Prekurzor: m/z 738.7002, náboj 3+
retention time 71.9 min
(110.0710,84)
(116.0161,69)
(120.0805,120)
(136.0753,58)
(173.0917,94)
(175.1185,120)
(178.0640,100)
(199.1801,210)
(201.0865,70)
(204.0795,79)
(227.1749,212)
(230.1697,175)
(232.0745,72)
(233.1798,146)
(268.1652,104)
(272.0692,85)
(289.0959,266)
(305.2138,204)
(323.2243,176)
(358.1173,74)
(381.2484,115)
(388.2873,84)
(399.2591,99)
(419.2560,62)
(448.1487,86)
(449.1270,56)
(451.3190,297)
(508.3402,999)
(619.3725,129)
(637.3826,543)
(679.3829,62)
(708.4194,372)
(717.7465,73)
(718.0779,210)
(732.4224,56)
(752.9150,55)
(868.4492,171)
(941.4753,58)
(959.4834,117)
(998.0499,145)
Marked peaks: 173.0917 -> int AT, 199.1801 -> a2, 201.0865 -> int AE, 204.0795 -> int C[Carbamidomethyl]A-CO, 227.1749 -> b2, 232.0745 -> int C[Carbamidomethyl]A, 289.0959 -> int C[Carbamidomethyl]Q, 305.2138 -> intact tag, 381.2484 -> b4-H2O, 399.2591 -> b4, 448.1487 -> int C[Carbamidomethyl]SAE, 449.1270 -> int C[Carbamidomethyl]QC[Carbamidomethyl], 451.3190 -> y1, 508.3402 -> y2, 619.3725 -> y3-H2O, 637.3826 -> y3, 708.4194 -> y4, 868.4492 -> y5, 941.4753 -> b9-H2O, 959.4834 -> b9
Top hit: LLATLC[Carbamidomethyl]SAEVC[Carbamidomethyl]QC[Carbamidomethyl]AEGK[TMTpro] (confident)
Mods: carbamidomethylation on C6, carbamidomethylation on C11, carbamidomethylation on C13 and a TMTpro tag on K17; Elemental formula: C85[13C]7H157N23[15N]2O31S3; Precursor mass error: -1.2 ppm; Explained intensity: 67%; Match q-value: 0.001; Precursor neutral mass: 2213.079 Da; Order not shown by the fragments: A3-T4, L5-E9, V10-Q12

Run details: The specimen is from Homo sapiens. The proteins had been digested by trypsin. Fragmentation: HCD; instrument: Orbitrap Exploris 480.